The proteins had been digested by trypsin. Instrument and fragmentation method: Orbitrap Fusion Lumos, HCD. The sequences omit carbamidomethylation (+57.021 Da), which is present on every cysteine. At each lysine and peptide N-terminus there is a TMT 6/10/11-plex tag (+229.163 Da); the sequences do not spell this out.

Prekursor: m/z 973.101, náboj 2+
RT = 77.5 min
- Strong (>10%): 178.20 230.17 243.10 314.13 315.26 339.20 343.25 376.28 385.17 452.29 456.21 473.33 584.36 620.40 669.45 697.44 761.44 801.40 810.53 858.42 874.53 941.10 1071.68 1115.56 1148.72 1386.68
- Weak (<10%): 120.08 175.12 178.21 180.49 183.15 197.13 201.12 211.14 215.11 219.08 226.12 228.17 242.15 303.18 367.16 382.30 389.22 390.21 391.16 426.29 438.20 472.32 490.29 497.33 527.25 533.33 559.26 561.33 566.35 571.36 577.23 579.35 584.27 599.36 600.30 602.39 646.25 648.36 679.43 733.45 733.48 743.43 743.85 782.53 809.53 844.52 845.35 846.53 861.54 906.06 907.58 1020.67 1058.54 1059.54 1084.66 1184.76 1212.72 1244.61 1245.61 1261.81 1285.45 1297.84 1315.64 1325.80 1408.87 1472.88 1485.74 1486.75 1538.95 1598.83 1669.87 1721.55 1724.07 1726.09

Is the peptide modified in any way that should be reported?
Affirmative: oxidation on M2.

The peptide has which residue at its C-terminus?
The residue is lysine (K).

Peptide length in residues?
13 residues in total.

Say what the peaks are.
y1	376.28
y2	473.33
y3	620.40
y4	733.48
y5	861.54
y7	1071.68
y8	1184.76
y9	1297.84
b1	343.25
b2	490.29
b3	561.33
b4	648.36
b5	761.44
b6	874.53
b8	1084.66
b9	1212.72
b10	1325.80
b11	1472.88
y3-H2O	602.39
y5-NH3	844.52
y12-CH4SO	1538.95
b2-CH4SO	426.29
b3-CH4SO	497.33
b4-CH4SO	584.36
b5-CH4SO	697.44
b5-H2O	743.43
b6-CH4SO	810.53
b7-CH4SO	907.58
b8-CH4SO	1020.67
b9-CH4SO	1148.72
b10-CH4SO	1261.81
b11-CH4SO	1408.87
a1	315.26
a3	533.33
a5	733.45
a6	846.53
precursor-CH4SO++	941.10
int PIQ	339.20
int QLF	389.22
int LPIQ	452.29
int PIQLF	599.36
imm(F)	120.08
tag ion	230.17

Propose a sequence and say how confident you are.
LM[Oxidation]ASLLPIQLFPK - 99%

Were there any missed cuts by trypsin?
It has none.

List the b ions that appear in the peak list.
b1, b2, b3, b4, b5, b6, b8, b9, b10 and b11.